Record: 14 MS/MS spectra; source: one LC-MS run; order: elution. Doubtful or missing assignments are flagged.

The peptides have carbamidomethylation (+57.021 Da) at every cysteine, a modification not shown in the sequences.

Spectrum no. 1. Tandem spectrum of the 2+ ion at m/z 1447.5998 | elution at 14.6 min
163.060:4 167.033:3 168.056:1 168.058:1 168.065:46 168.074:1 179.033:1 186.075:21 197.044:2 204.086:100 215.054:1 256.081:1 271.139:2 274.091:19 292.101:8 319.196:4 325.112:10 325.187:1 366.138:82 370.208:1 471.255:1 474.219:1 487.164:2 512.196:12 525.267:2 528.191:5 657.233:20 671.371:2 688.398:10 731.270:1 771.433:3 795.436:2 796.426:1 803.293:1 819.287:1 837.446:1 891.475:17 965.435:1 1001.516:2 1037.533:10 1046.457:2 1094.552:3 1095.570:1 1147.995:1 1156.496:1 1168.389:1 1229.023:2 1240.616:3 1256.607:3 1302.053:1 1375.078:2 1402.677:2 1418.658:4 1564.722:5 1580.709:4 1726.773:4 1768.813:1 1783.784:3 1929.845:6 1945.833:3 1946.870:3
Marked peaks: y3 319.196; b3 271.139; b4 370.208; b5 471.255; b6-NH3 525.267; HexNAc-2H2O oxonium 168.065; HexNAc-H2O oxonium 186.075; HexNAc oxonium 204.086; NeuAc-H2O oxonium 274.091; NeuAc oxonium 292.101; HexHexNAc oxonium 366.138; HexHexNAcFuc oxonium 512.196; Hex2HexNAc oxonium 528.191; HexHexNAcNeuAc oxonium 657.233; Y0 688.398; Y1 891.475; Y1+Fuc 1037.533; Y2 1094.552; Y2+Fuc 1240.616; Y3 1256.607; Y4 1418.658; Y5 1580.709
Best candidate: VGNVTAK carrying about 2206 Da of N-glycan of unsettled composition
Estimated confidence: 90%

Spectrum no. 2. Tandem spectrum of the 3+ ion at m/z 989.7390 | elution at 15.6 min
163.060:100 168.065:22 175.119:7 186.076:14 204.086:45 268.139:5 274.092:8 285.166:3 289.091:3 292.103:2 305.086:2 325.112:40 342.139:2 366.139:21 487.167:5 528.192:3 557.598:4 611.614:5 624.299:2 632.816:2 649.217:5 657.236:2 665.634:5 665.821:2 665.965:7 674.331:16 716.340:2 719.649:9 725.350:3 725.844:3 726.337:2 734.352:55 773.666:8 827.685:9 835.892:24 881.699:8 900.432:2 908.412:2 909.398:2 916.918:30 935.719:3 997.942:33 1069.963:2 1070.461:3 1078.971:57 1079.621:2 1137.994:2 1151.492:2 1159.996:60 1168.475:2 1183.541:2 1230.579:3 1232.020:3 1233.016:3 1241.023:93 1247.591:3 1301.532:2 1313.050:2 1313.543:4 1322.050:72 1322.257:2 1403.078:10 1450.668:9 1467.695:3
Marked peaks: y1 175.119; y4 2+ 268.139; b2 285.166; HexNAc-2H2O oxonium 168.065; HexNAc-H2O oxonium 186.076; HexNAc oxonium 204.086; HexHexNAc oxonium 366.139; Hex2HexNAc oxonium 528.192; Y2 3+ 557.598; Y3 3+ 611.614; Y0 2+ 632.816; Y4 3+ 665.634; Y5 3+ 719.649; Y1 2+ 734.352; Y2 2+ 835.892; Y3 2+ 916.918; Y4 2+ 997.942; Y5 2+ 1078.971; Y1 1467.695; Y4 3+ M+1 665.965
Best candidate: QRYPANCTVR with an N-glycan of about 1703 Da, composition not settled
Estimated confidence: 90%

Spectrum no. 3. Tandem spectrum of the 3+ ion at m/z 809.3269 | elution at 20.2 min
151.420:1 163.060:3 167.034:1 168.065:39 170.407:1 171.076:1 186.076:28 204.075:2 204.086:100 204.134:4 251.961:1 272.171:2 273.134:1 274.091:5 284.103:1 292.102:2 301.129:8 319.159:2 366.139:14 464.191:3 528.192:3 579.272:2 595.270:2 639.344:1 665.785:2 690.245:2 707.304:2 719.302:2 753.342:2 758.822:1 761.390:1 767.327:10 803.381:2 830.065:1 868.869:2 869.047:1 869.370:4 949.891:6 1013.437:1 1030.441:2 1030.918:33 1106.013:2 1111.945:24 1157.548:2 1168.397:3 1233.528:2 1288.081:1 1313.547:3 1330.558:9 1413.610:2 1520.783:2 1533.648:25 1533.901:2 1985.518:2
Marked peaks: y2 204.134; y3 319.159; y5 595.270; y7 753.342; y9 1030.441; b2 301.129; b3 464.191; a2 273.134; HexNAc-2H2O oxonium 168.065; HexNAc-H2O oxonium 186.076; HexNAc oxonium 204.086; HexHexNAc oxonium 366.139; Hex2HexNAc oxonium 528.192; Y0 2+ 665.785; Y1 2+ 767.327; Y2 2+ 868.869; Y3 2+ 949.891; Y4 2+ 1030.918; Y5 2+ 1111.945; Y0 1330.558; Y1 1533.648; Y2 2+ M+1 869.370
Best candidate: YHYNGTFEDGK with an N-glycan of about 1095 Da, composition not settled
Estimated confidence: 90%

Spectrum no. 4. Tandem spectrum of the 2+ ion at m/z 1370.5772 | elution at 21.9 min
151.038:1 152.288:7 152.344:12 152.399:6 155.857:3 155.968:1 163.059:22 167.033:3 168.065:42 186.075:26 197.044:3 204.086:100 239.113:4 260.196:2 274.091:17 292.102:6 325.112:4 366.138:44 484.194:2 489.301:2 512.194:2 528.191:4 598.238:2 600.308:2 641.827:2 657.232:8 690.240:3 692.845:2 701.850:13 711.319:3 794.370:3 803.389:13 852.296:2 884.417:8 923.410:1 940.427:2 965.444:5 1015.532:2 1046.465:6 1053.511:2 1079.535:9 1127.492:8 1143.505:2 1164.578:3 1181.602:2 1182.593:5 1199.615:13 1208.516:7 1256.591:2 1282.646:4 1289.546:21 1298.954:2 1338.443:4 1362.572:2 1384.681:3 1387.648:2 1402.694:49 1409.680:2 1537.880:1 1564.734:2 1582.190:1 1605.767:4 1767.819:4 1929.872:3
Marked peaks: y2 260.196; y4 489.301; b2 239.113; b4 484.194; b5 598.238; b6 711.319; b8 940.427; b9 1053.511; HexNAc-2H2O oxonium 168.065; HexNAc-H2O oxonium 186.075; HexNAc oxonium 204.086; HexHexNAc oxonium 366.138; Hex2HexNAc oxonium 528.191; Y0 2+ 600.308; Y1 2+ 701.850; Y2 2+ 803.389; Y3 2+ 884.417; Y4 2+ 965.444; Y5 2+ 1046.465; Y0 1199.615; Y1 1402.694; Y2 1605.767; Y3 1767.819; Y4 1929.872
Best candidate: HTNMNLTQLK with an N-glycan of about 1541 Da, composition not settled
Estimated confidence: 90%

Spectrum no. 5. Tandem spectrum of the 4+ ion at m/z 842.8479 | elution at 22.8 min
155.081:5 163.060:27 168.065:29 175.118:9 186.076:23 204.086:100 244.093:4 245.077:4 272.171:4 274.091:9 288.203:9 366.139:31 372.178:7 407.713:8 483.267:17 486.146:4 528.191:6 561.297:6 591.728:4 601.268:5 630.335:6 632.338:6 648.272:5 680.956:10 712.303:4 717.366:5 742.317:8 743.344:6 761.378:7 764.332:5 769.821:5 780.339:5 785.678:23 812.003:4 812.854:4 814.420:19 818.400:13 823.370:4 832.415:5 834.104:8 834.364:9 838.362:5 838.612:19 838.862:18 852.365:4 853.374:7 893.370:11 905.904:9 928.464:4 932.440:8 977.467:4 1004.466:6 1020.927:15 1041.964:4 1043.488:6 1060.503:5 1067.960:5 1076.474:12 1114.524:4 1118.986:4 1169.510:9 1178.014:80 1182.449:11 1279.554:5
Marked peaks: y1 175.118; b6 601.268; b7 764.332; b8 893.370; b10 1182.449; b10 2+ 591.728; b11 2+ 648.272; b12 2+ 712.303; b15 2+ 853.374; HexNAc-2H2O oxonium 168.065; HexNAc-H2O oxonium 186.076; HexNAc oxonium 204.086; HexHexNAc oxonium 366.139; Hex2HexNAc oxonium 528.191; Y1 3+ 785.678; Y0 2+ 1076.474; Y1 2+ 1178.014; Y2 2+ 1279.554; int(DAG) 244.093
Best candidate: RNDAGSYECEIQNPASANR, glycosylated (about 1216 Da of glycan, composition uncertain)
Estimated confidence: 90%

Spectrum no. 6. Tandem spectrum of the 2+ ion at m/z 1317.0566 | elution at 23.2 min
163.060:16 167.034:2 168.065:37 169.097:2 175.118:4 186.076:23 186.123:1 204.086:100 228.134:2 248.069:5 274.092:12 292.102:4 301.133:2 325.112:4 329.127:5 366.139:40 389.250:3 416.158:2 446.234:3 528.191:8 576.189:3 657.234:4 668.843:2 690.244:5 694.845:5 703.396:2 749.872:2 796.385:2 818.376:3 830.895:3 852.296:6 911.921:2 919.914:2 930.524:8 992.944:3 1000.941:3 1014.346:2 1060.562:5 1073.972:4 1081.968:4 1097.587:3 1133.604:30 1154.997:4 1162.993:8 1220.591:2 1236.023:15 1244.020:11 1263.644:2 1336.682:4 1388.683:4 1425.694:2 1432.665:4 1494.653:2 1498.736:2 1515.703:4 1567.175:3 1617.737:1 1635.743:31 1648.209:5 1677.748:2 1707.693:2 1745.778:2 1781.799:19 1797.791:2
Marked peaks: y1 175.118; y3 389.250; b2 248.069; b4 416.158; b5 576.189; HexNAc-2H2O oxonium 168.065; HexNAc-H2O oxonium 186.076; HexNAc oxonium 204.086; HexHexNAc oxonium 366.139; Hex2HexNAc oxonium 528.191; Y1 2+ 818.376; Y2 2+ 919.914; Y2+Fuc 2+ 992.944; Y3 2+ 1000.941; Y4 2+ 1081.968; Y5 2+ 1162.993; Y0 1432.665; Y1 1635.743; Y1+Fuc 1781.799; int(PA) 169.097; int(NI) 228.134; int(CPA) 329.127
Best candidate: SCPACPGSNITIR carrying about 1200 Da of N-glycan of unsettled composition
Estimated confidence: 90%

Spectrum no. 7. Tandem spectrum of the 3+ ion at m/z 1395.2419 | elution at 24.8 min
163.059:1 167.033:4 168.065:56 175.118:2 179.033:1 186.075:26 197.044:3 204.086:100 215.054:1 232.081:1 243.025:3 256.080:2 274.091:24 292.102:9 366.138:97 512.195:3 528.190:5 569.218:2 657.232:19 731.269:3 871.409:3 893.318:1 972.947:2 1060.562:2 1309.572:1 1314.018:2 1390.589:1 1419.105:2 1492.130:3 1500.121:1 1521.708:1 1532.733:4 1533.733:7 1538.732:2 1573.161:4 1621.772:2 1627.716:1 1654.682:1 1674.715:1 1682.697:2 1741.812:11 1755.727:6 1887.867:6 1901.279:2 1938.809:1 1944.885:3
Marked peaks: none made
Best candidate: not identified

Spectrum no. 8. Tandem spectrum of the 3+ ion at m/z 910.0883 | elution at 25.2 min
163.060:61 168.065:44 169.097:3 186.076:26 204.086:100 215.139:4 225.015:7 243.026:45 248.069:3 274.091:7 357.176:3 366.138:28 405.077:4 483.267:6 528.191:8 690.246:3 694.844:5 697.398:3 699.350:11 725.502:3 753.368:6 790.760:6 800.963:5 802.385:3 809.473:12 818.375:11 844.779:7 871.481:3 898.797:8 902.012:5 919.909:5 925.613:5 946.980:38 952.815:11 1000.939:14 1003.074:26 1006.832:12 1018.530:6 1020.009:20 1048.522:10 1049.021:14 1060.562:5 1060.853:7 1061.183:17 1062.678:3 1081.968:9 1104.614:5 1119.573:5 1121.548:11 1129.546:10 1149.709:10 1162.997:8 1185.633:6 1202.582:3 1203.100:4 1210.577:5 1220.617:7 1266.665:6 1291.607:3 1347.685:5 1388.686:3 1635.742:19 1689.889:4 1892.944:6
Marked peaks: y4 483.267; y6 697.398; y9 1018.530; y10 1119.573; y11 1220.617; b3 357.176; b13-H2O 2+ 699.350; a2 215.139; HexNAc-2H2O oxonium 168.065; HexNAc-H2O oxonium 186.076; HexNAc oxonium 204.086; HexHexNAc oxonium 366.138; Hex2HexNAc oxonium 528.191; Y3 3+ 753.368; Y1 2+ 946.980; Y1+Fuc 2+ 1020.009; Y2 2+ 1048.522; Y2+Fuc 2+ 1121.548; Y3 2+ 1129.546; Y4 2+ 1210.577; Y5 2+ 1291.607; Y0 1689.889; Y1 1892.944; Y2 2+ M+1 1049.021
Best candidate: LENITTGTYTIHAQK carrying about 1038 Da of N-glycan of unsettled composition
Estimated confidence: 90%

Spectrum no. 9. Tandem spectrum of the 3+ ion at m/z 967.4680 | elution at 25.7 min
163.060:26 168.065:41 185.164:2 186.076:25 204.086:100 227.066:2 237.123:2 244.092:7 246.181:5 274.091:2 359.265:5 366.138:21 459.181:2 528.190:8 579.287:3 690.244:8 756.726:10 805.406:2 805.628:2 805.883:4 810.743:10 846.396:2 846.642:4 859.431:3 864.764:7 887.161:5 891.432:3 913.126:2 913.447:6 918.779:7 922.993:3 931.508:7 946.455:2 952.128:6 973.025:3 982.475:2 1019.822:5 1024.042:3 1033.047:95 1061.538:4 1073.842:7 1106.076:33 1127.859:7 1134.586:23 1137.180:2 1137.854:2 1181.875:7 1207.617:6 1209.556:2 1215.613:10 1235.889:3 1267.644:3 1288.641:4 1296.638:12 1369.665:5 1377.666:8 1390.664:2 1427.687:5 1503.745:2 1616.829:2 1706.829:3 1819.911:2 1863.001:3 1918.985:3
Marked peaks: y2 246.181; y3 359.265; b5 579.287; b10 1061.538; b13 1390.664; b14 1503.745; b15 1616.829; a2 237.123; HexNAc-2H2O oxonium 168.065; HexNAc-H2O oxonium 186.076; HexNAc oxonium 204.086; HexHexNAc oxonium 366.138; Hex2HexNAc oxonium 528.190; Y2 3+ 756.726; Y2+Fuc 3+ 805.406; Y3 3+ 810.743; Y4 3+ 864.764; Y5 3+ 918.779; Y0 2+ 931.508; Y1 2+ 1033.047; Y1+Fuc 2+ 1106.076; Y2 2+ 1134.586; Y2+Fuc 2+ 1207.617; Y3 2+ 1215.613; Y4 2+ 1296.638; Y5 2+ 1377.666
Best candidate: YTGTRPSNLAN(HexNAc2Hex3Fuc1)NTILVK
Estimated confidence: 90%
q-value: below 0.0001

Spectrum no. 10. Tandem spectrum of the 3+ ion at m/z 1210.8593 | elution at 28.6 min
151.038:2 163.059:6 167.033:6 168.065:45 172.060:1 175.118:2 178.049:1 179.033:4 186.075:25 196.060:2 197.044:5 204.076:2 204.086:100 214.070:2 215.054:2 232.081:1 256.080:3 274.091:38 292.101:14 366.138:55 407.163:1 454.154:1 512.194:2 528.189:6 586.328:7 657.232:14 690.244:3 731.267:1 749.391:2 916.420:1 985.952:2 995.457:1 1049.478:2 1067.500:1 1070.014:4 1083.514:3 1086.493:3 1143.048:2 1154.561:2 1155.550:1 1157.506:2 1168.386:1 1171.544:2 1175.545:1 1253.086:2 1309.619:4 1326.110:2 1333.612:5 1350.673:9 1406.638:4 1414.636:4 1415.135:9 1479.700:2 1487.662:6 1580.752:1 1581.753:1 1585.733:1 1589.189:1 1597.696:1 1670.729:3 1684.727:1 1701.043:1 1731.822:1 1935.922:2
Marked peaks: y1 175.118; y5 586.328; y6 749.391; y9 1083.514; y10 1154.561; y12 1350.673; y14 1580.752; HexNAc-2H2O oxonium 168.065; HexNAc-H2O oxonium 186.075; HexNAc oxonium 204.086; NeuAc-H2O oxonium 274.091; NeuAc oxonium 292.101; HexHexNAc oxonium 366.138; HexHexNAcFuc oxonium 512.194; Hex2HexNAc oxonium 528.189; HexHexNAcNeuAc oxonium 657.232; Y1 2+ 1070.014; Y1+Fuc 2+ 1143.048; Y2 2+ 1171.544; Y5 2+ 1414.636; Y5 2+ M+1 1415.135; y14 M+1 1581.753
Best candidate: LN(HexNAc3Hex4Fuc1NeuAc1)QTEPVAGNYYPVNTR
Estimated confidence: 90%
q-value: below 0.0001

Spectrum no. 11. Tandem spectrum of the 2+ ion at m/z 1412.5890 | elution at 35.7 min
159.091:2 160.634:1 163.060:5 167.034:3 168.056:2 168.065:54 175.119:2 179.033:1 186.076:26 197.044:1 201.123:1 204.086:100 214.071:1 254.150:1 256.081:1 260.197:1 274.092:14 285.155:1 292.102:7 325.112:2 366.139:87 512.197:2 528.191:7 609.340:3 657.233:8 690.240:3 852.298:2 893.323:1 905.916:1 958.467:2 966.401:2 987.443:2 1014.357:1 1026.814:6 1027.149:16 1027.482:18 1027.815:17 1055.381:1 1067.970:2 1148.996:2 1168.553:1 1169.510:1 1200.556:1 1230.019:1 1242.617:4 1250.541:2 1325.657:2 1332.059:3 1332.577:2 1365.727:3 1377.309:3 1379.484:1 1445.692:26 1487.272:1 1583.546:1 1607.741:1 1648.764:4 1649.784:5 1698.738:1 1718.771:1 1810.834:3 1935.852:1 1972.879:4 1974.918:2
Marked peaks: y2 260.197; y4 609.340; y7 958.467; b3 285.155; y9-NH3 1168.553; b8-NH3 966.401; HexNAc-2H2O oxonium 168.065; HexNAc-H2O oxonium 186.076; HexNAc oxonium 204.086; HexHexNAc oxonium 366.139; Hex2HexNAc oxonium 528.191; Y3 2+ 905.916; Y5 2+ 1067.970; Y0 1242.617; Y1 1445.692; Y2 1648.764; Y3 1810.834; Y4 1972.879; int(LS) 201.123; imm. W 159.091
Best candidate: GNLSFDWYIK with an N-glycan of about 1582 Da, composition not settled
Estimated confidence: 90%

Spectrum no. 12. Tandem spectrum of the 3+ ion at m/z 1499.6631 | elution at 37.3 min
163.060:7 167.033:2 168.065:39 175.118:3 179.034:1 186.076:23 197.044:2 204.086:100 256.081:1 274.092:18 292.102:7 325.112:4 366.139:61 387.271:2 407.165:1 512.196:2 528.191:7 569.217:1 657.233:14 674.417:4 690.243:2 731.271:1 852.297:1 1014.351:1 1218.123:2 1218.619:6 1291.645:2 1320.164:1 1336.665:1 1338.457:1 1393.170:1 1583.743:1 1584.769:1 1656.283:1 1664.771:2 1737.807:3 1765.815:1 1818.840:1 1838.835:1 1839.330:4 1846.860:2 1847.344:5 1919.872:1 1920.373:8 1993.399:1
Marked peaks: none made
Best candidate: no peptide assigned

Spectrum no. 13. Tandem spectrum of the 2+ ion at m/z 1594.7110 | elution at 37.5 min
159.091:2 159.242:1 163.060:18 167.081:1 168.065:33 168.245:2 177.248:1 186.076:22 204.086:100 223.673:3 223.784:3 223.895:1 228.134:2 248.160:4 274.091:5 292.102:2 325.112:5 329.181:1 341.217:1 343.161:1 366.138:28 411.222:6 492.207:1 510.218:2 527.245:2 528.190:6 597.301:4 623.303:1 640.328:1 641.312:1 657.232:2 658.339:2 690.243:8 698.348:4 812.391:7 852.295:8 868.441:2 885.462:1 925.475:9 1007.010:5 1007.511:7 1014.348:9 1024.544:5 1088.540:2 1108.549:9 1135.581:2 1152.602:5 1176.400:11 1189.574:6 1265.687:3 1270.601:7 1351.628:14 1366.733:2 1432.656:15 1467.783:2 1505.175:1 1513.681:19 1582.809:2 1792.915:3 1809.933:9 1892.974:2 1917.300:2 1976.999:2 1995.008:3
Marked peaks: y2 248.160; y3 411.222; y4 597.301; y5 698.348; y6 812.391; y7 925.475; y8 1024.544; y9 1152.602; y10 1265.687; y11 1366.733; y12 1467.783; y13 1582.809; b2 228.134; b3 343.161; b6 658.339; b8 885.462; y8-NH3 1007.511; y9-NH3 1135.581; b5-H2O 527.245; b6-H2O 640.328; b6-NH3 641.312; b8-NH3 868.441; HexNAc-2H2O oxonium 168.065; HexNAc-H2O oxonium 186.076; HexNAc oxonium 204.086; HexHexNAc oxonium 366.138; Hex2HexNAc oxonium 528.190; Y1 2+ 1007.010; Y2 2+ 1108.549; Y3 2+ 1189.574; Y4 2+ 1270.601; Y5 2+ 1351.628; Y0 1809.933; int(LNT) 329.181; int(LQV) 341.217; imm. W 159.091
Best candidate: LNDTTLQVLNTWYTK carrying about 1378 Da of N-glycan of unsettled composition
Estimated confidence: 90%

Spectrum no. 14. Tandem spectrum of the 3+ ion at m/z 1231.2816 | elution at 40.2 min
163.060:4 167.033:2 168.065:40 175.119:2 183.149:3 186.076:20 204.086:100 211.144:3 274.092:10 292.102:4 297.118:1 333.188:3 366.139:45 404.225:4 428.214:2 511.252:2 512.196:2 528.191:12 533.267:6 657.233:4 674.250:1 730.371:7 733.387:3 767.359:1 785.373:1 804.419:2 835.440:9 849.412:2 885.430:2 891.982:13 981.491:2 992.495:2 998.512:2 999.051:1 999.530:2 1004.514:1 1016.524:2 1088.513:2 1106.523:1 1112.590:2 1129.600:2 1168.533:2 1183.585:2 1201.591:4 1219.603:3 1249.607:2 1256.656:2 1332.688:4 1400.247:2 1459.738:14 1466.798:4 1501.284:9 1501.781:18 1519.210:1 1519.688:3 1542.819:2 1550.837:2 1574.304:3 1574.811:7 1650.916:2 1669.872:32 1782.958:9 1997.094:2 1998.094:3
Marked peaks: none made
Best candidate: unassigned

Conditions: Tissue samples come in paired C and N pieces from nine donors (G2–G10), possibly cancer and adjacent normal tissue. Plasma and RB samples were processed in triplicate with additional pretreatment variants (SMSC, RPR). Digest: trypsin. Acquired with HCD fragmentation.